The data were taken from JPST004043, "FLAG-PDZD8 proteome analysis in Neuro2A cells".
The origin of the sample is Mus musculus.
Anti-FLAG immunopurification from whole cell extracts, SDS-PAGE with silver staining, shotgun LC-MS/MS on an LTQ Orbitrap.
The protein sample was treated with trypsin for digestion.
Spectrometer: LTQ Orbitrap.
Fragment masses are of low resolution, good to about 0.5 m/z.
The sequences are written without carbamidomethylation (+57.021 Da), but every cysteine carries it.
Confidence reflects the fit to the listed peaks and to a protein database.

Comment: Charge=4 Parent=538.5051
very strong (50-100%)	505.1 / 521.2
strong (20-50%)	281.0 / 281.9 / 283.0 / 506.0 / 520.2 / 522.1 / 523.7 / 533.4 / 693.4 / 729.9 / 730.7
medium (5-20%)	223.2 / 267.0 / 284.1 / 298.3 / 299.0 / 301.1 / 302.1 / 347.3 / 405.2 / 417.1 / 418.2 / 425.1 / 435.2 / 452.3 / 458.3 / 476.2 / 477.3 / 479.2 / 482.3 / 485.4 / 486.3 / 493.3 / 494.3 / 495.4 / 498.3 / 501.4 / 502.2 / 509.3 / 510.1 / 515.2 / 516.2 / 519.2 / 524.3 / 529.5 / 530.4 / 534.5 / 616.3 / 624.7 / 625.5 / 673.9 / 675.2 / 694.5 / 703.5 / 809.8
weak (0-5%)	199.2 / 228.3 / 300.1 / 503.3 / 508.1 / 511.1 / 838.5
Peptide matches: {"KCQEKCLAETPLCGATER": 0.99}
Elemental formula: C86H147N27O31S3; Backbone bonds with an ion: 6 of 17; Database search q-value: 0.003; From protein: PDZ domain-containing protein 8 (Pdzd8, B9EJ80); Taxon: Mus musculus; Neutral mass: 2149.991 Da
Fragment assignments: y3 +TER 405.2, y4 +A 476.2, y5 +G 533.4, y6 +C 693.4, y6++ 347.3, y8++ +PL 452.3, b8++ 510.1, b10++ +ET 624.7, b12++ +PL 729.9, b13++ +C 809.8, b14++ +G 838.5, y4-H2O 458.3, b3 or b10+++ 417.1, y17+++ or y6-H2O 675.2, y5 iso1 534.5, y6 iso1 694.5